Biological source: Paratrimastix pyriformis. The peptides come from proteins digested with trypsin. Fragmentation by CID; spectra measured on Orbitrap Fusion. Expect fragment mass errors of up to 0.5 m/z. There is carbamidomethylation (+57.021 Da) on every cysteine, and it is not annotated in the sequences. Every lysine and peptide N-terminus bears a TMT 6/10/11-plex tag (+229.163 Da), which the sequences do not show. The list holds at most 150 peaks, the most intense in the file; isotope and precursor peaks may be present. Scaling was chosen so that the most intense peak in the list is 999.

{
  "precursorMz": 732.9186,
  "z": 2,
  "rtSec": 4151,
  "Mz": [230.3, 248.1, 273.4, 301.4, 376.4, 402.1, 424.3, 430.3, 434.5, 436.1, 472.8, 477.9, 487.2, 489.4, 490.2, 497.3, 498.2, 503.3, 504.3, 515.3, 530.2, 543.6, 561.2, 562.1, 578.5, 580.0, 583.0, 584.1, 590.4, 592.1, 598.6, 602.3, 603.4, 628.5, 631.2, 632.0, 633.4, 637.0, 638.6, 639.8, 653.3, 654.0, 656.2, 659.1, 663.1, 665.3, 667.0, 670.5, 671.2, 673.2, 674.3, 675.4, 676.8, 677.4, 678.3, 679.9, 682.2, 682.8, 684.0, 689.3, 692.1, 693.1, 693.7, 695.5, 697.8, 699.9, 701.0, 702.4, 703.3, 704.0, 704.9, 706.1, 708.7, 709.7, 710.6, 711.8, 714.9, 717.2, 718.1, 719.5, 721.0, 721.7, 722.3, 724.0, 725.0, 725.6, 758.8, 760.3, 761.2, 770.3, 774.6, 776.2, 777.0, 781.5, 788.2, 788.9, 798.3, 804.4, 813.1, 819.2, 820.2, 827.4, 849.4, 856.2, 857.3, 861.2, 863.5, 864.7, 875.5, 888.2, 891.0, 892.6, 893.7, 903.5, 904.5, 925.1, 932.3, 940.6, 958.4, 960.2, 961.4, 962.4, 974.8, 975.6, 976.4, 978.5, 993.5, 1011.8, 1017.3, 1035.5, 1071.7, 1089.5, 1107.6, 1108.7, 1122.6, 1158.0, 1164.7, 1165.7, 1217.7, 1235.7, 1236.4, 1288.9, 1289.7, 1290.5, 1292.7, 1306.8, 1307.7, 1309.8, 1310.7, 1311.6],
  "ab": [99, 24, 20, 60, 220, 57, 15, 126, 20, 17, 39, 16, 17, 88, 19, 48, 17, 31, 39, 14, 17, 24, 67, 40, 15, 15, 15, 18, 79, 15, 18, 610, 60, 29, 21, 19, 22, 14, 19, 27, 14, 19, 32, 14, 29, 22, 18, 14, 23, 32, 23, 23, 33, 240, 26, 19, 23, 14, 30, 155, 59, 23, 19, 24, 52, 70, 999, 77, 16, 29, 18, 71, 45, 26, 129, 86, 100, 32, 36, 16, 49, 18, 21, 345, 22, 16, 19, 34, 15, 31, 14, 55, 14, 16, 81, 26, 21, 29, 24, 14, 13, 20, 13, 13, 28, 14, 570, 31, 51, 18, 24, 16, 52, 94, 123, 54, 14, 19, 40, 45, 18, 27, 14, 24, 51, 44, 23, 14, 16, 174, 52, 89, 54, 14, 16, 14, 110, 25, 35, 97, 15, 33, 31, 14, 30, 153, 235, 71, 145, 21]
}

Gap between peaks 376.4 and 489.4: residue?
The peaks are 113.0 apart, matching leucine or isoleucine (L/I) with residue mass 113.1.

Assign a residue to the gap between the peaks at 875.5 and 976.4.
Measured gap 100.9 versus residue mass 101.0: a match to threonine (T).

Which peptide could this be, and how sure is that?
AEGDSVSTLK, firm, 99%

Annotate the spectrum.
m/z 376.4: y1
m/z 489.4: y2
m/z 590.4: y3
m/z 677.4: y4
m/z 863.5: y6
m/z 978.5: y7
m/z 1035.5: y8
m/z 1164.7: y9
m/z 430.3: b2
m/z 602.3: b4
m/z 689.3: b5
m/z 875.5: b7
m/z 976.4: b8
m/z 1089.5: b9
m/z 958.4: b8-18
m/z 724.0: precursor-18^2
m/z 490.2: y2 13C
m/z 603.4: b4 13C
m/z 678.3: y4 13C
m/z 864.7: y6 13C
m/z 1165.7: y9 13C